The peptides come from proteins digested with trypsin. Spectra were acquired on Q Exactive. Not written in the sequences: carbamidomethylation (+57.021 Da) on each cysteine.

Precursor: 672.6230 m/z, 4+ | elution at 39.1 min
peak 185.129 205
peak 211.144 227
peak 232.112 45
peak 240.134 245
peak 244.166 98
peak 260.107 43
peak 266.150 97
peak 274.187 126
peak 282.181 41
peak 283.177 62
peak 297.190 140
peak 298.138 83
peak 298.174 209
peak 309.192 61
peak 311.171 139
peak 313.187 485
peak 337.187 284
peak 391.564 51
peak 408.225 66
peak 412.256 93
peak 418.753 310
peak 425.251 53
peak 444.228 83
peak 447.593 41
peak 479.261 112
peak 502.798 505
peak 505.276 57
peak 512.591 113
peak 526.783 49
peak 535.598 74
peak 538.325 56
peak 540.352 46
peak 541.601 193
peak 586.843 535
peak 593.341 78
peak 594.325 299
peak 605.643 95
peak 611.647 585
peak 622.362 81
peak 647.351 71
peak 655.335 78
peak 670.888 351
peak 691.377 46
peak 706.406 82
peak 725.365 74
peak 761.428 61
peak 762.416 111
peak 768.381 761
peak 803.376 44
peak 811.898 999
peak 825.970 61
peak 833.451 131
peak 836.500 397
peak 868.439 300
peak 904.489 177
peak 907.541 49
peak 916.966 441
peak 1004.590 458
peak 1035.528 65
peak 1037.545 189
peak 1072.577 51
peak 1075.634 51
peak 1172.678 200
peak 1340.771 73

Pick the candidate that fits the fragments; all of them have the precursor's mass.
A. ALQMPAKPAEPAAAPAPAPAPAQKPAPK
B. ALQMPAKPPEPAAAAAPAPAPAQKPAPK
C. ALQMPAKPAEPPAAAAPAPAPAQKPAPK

Option A. Totals of matched b and y ions: 22 for A, 17 for B and 19 for C.

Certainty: very high
Interpreted peaks: y12²⁺ 586.843 | y10²⁺ 502.798 | b3 313.187 | y10 1004.590 | y8 836.500 | y14²⁺ 670.888 | y8²⁺ 418.753 | int(PAKPAE) 594.325 | int(APAP) 337.187 | int(PAA) 240.134 | y3-NH3 298.174 | b2 185.129 | y12 1172.678 | b10 1037.545 | y3-H2O 297.190 | int(PAAA) 311.171 | b18-H2O²⁺ 833.451 | int(PAAAPA) 479.261 | y2 244.166 | int(PAP) 266.150 | y4 412.256 | int(PAE) 298.138 | b4 444.228 | y15²⁺ 706.406 | y13²⁺ 622.362 | int(PAPAQK) 593.341 | y14 1340.771 | int(PAAAP) 408.225 | y18²⁺ 825.970 | int(PAPAPA) 505.276 | int(PAQK) 425.251 | y11 1075.634 | y12³⁺ 391.564 | y9 907.541 | y5 540.352 | int(QM-CO) 232.112 | int(QM) 260.107 | y14³⁺ 447.593